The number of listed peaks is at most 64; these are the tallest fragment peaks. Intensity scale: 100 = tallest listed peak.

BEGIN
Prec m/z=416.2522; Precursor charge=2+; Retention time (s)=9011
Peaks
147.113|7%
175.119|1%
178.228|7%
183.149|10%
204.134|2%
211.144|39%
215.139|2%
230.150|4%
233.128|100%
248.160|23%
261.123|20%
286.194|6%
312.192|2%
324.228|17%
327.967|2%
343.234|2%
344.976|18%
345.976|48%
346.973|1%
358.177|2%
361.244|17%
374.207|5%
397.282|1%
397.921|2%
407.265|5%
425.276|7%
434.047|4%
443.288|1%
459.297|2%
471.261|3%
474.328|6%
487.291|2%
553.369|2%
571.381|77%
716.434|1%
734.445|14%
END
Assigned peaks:
147.113	y1
248.160	y2
361.244	y3
474.328	y4
571.381	y5
286.194	y5++
734.445	y6
261.123	b2
358.177	b3
471.261	b4
230.150	y2-H2O
343.234	y3-H2O
553.369	y5-H2O
716.434	y6-H2O
233.128	a2
183.149	internal PL-CO
211.144	internal PL
215.139	internal IT
324.228	internal PLI
374.207	internal YPL
425.276	internal PLIT
487.291	internal YPLI
Best candidate: PYPLITK (prob. 99%)
Monoisotopic mass: 830.4902 Da; Error: -0.4 ppm; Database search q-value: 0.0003; Species: Mus musculus; Measured neutral mass: 830.490 Da; Specificity: one end was not made by the enzyme; Stretches of unproven order: none

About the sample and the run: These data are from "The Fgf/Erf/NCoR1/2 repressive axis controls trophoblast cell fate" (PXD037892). The material is from Mus musculus. Peptides were generated by digestion with trypsin. Method used for fragmentation: HCD.